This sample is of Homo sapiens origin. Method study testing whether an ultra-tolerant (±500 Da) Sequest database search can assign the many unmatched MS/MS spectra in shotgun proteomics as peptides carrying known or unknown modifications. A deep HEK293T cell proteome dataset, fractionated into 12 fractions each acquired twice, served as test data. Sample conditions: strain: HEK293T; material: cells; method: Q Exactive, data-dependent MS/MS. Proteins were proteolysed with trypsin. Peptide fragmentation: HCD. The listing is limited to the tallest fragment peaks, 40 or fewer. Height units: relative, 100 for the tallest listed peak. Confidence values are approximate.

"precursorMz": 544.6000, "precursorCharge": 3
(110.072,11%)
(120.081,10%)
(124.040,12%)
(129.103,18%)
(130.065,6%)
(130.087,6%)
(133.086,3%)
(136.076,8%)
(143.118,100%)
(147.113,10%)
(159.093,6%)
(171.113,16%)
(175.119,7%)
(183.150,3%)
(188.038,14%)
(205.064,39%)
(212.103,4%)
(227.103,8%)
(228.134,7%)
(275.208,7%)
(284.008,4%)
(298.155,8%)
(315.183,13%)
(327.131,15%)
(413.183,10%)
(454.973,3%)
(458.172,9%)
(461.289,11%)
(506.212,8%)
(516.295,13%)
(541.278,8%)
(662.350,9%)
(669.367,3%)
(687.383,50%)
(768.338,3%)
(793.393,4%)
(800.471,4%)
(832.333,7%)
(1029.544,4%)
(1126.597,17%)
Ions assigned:
- 147.113: y1
- 275.208: y2
- 461.289: y3
- 687.383: y5
- 800.471: y6
- 1029.544: y8
- 1126.597: y9
- 171.113: b2
- 228.134: b3
- 506.212: b5
- 832.333: b8
- 129.103: y1-H2O
- 130.087: y1-NH3
- 669.367: y5-H2O
- 768.338: b8-CH4SO
- 143.118: a2
- 212.103: internal-PN
- 227.103: internal-PE
- 315.183: internal-WK
- 327.131: internal-PND
- 413.183: internal-PEW
- 541.278: internal-PEWK
- 159.093: imm W
Possible sequences:
- GIGMM(ox)PNDIPEWKK (confidence 55%)
- GIGM(ox)MPNDIPEWKK (confidence 35%)
Same sequence; the site is what is uncertain.
Source protein: ATP-dependent RNA helicase DHX8 (DHX8, Q14562)
Location: 527-540
Precursor neutral mass: 1630.778 Da